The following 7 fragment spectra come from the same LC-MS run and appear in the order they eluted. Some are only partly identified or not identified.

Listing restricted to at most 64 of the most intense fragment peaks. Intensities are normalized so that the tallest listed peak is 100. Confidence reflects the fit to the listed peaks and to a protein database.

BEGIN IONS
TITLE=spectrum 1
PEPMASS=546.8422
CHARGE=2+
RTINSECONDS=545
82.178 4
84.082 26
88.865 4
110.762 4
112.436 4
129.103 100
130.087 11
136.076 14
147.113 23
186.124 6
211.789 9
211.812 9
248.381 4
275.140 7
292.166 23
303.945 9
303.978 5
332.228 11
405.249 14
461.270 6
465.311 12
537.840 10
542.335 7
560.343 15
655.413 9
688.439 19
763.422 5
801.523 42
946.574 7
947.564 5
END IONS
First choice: KPKTYSKLK
Estimated confidence: doubtful, 35%
Precursor neutral mass: 1091.670 Da
Peak identities: 84.08 imm(K-NH3), 129.10 y1-H2O, 130.09 y1-NH3, 136.08 imm(Y), 147.11 y1, 537.84 precursor-H2O++, 946.57 b8, 947.56 y8-NH3

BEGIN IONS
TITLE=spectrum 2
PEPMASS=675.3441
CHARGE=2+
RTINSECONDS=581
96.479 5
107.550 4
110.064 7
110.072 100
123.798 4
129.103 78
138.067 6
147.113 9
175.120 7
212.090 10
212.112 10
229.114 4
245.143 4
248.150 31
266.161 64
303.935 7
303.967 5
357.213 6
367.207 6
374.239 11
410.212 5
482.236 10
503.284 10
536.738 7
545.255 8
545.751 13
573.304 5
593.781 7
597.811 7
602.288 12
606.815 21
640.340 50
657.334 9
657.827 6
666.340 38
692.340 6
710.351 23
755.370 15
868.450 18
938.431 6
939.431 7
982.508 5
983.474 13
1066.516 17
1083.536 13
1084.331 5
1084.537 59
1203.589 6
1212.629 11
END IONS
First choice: not identified
Precursor neutral mass: 1348.674 Da
Seems to contain ions of: HKTDLNHENLK, charge 2, m/z 674.85; its peaks: 147.11 y1, 266.16 b2, 367.21 b3, 374.24 y3, 482.24 b4, 503.28 y4, 640.34 y5, 1083.54 y9

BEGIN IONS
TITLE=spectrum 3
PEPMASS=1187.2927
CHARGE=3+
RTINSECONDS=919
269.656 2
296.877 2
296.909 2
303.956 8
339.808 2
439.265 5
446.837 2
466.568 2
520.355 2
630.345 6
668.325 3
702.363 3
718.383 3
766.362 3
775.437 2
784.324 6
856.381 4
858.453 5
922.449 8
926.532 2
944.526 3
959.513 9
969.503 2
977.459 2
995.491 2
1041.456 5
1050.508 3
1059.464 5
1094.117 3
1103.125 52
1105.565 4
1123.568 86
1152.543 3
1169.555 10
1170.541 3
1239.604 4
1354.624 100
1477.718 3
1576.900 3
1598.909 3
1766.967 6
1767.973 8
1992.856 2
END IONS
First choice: no peptide assigned
Precursor neutral mass: 3558.856 Da

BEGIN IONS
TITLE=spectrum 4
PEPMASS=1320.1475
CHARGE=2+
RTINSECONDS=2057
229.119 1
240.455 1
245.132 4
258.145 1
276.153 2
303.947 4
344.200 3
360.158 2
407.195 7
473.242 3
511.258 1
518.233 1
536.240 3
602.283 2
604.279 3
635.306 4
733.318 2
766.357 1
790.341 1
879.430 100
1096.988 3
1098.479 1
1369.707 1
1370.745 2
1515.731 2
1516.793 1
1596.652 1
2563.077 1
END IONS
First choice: unidentified
Precursor neutral mass: 2638.280 Da

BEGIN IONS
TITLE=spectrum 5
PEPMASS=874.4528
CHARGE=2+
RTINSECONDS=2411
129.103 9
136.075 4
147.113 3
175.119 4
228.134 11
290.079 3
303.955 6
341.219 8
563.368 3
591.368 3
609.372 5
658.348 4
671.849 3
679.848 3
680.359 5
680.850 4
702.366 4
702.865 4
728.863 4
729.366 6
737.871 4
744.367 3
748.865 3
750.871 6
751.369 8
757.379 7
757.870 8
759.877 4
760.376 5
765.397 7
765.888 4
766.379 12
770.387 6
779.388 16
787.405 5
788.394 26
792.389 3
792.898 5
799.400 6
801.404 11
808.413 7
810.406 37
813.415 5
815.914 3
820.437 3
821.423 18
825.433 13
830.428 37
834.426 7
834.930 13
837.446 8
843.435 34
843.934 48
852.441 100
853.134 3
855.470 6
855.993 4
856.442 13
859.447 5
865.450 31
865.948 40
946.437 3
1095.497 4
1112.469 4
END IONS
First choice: no peptide assigned
Precursor neutral mass: 1746.891 Da

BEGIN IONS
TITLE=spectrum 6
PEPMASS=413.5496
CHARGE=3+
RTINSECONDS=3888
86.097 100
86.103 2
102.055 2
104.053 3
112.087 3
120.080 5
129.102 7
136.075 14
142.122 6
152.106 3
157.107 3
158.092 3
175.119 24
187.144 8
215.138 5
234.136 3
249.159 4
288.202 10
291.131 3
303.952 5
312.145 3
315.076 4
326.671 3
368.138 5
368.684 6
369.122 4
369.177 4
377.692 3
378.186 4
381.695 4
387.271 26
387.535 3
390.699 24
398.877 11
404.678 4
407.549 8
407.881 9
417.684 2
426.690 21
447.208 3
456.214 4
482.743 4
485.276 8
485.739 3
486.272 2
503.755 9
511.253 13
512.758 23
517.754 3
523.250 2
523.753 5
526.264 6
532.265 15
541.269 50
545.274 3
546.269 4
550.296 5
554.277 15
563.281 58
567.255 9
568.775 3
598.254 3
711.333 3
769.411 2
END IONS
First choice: not identified
Precursor neutral mass: 1237.627 Da

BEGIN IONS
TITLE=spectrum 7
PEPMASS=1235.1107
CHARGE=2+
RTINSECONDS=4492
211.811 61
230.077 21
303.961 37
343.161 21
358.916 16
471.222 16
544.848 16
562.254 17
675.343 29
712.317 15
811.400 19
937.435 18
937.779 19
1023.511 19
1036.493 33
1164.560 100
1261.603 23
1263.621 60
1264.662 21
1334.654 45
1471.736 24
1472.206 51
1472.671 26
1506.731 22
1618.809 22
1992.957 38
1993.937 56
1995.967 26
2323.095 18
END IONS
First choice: no reliable match
Precursor neutral mass: 2468.207 Da

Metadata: The sample under study is from Mus musculus. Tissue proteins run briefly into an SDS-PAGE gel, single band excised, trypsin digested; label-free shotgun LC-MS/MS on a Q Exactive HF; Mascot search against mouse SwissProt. The protease here was trypsin. Acquired on Q Exactive HF with HCD.